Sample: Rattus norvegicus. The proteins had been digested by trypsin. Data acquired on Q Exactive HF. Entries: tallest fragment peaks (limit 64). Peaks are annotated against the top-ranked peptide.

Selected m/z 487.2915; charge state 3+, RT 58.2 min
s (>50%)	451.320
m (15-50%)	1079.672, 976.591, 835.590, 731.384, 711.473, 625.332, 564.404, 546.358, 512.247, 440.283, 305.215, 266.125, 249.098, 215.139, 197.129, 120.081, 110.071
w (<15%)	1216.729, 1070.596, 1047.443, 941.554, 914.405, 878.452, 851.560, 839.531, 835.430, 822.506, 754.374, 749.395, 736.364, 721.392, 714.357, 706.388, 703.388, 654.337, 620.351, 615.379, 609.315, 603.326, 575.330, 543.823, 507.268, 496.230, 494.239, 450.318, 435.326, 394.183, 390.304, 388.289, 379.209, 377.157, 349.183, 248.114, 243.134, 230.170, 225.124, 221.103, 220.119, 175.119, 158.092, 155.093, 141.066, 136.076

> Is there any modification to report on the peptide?
Yes, it bears a TMTpro tag on K9.

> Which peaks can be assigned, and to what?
{"451.32": "y1", "564.40": "y2", "711.47": "y3", "839.53": "y4", "976.59": "y5", "243.13": "b2", "749.40": "b6", "822.51": "y4-NH3", "225.12": "b2-H2O", "603.33": "b5-H2O", "731.38": "b6-H2O", "878.45": "b7-H2O", "215.14": "a2", "266.13": "QH internal", "379.21": "LQH internal", "394.18": "QHQ internal", "507.27": "LQHQ internal", "110.07": "imm(H)", "120.08": "imm(F)", "305.22": "intact tag"}

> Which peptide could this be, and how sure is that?
#1 ELLQHQFLK(+304.21), probability 0.99